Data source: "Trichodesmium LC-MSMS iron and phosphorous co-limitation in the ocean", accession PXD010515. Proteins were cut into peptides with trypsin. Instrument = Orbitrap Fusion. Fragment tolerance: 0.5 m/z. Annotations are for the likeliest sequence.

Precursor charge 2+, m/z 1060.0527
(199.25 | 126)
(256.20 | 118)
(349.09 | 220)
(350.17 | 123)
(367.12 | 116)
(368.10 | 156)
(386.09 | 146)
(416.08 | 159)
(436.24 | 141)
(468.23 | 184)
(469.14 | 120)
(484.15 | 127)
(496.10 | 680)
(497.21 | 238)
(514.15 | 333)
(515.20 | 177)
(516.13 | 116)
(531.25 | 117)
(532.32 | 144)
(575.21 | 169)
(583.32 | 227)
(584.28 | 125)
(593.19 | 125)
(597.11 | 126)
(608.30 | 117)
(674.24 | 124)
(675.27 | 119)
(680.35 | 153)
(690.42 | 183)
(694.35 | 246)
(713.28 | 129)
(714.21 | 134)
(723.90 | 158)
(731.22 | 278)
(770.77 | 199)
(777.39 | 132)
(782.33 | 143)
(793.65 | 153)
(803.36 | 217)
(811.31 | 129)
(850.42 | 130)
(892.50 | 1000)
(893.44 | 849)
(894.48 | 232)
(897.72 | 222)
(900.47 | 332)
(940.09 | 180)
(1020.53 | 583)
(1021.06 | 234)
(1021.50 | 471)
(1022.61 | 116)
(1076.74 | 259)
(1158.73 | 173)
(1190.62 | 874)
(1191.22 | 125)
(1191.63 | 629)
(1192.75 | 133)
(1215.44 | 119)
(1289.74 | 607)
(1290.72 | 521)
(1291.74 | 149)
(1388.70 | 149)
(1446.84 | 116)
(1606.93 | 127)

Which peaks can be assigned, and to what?
y5+: 531.25
y6+ +Y: 694.35
y8+ +PT: 892.50
y9+ +K: 1020.53
y11+ +GI: 1190.62
y12+ +V: 1289.74
y13+ +V: 1388.70
y15++ +C(+57.02)G: 803.36
b4+: 367.12
b5+ +F: 514.15
b6+ +C(+57.02): 674.24
b7+ +G: 731.22
y7-H2O+: 777.39
b4-H2O+: 349.09
b5-H2O+: 496.10
b7-NH3+: 714.21
b7-H2O+ or b14++: 713.28
y12+ isotope: 1290.72

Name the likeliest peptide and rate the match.
1. (-17.03)-QPASFC(+57.02)GVVGIKPTYGLVSR	0.99

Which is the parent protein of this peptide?
Glutamyl-tRNA(Gln) amidotransferase subunit A (gatA, Q113L8), residues 177 to 196.

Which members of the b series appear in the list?
b4, b5, b6 and b7.

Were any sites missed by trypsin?
No missed cleavages.

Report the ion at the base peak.
The peak at m/z 892.50 comes from y8+, that is, the last 8 residues (PTYGLVSR), charge 1+.